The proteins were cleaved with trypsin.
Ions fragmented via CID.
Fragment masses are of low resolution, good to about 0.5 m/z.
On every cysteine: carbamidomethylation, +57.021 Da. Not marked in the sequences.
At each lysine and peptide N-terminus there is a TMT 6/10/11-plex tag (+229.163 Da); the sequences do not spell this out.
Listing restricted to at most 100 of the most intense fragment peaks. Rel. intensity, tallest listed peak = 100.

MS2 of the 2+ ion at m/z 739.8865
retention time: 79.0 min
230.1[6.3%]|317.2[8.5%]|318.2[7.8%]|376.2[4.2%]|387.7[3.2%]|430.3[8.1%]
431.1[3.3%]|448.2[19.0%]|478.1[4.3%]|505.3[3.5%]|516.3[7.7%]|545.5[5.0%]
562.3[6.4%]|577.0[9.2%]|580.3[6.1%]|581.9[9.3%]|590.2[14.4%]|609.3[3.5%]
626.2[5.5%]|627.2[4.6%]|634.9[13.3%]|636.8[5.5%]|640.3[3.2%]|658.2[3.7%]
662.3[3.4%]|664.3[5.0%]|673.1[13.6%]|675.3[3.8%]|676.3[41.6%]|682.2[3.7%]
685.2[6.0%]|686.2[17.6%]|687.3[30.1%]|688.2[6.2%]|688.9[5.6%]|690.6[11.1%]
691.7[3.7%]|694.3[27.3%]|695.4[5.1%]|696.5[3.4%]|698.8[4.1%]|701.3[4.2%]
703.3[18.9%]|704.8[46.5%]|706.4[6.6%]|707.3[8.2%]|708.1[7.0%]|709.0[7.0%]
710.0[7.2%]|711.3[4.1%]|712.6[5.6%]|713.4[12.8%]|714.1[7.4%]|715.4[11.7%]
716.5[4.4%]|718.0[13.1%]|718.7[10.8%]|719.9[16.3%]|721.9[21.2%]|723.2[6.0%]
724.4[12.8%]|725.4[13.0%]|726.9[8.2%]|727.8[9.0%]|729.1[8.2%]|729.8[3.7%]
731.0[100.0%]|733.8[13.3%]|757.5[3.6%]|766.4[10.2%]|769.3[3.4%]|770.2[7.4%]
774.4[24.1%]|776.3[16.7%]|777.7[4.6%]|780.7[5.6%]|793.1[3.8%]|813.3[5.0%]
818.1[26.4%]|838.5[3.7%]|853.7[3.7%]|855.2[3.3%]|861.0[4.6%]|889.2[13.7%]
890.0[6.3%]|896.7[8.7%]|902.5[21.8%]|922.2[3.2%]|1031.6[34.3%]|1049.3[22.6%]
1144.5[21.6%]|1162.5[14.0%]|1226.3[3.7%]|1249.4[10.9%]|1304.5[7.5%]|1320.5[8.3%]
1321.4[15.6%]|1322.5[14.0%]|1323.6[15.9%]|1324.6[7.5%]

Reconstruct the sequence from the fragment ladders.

Precursor neutral mass is 1477.758 Da (m/z 739.8865, charge state 2+).

y series read C-terminus first; origin at water plus a proton (19.018):
y? 448.2: +429.2 = a gap that this step does not resolve
y? 776.3: +328.1 = a gap that this step does not resolve
y? 1049.3: +273.0 = tentatively C(+57.02) + L/I, or S + W, order unknown
y? 1162.5: +113.2 = L/I
Step from the final y ion to the whole peptide (MH+): 316.3 = S with the terminal +229.16

From a start of one proton (1.007), the b ions read from the N-terminal end:
b1 317.2: +316.2 = S with the terminal +229.16
b2 430.3: +113.1 = L/I
b3 590.2: +159.9 = C(+57.02)
b4 703.3: +113.1 = L/I
b5 774.4: +71.1 = A
b6 902.5: +128.1 = Q
b7 1031.6: +129.1 = E
b8 1144.5: +112.9 = L/I
b9 1304.5: +160.0 = C(+57.02)
(MH+ - H2O) less the final b ion: 156.3 = R

SLCLAQEICR, calculated mass 1477.758 Da, is the peptide that was matched. Note that the steps do not separate L from I.

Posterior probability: 99%
Fragment annotation:
731.0 → p-H2O(2+)
1031.6 → b(7)
687.3 → y(5)-H2O
774.4 → b(5)
1049.3 → y(8)
902.5 → b(6)
1144.5 → b(8)
448.2 → y(3)
703.3 → b(4)
776.3 → y(6)
590.2 → b(3)
1162.5 → y(9)
581.9 → y(9)(2+)
317.2 → b(1)
430.3 → b(2)
1304.5 → b(9)
562.3 → a(3)
675.3 → a(4)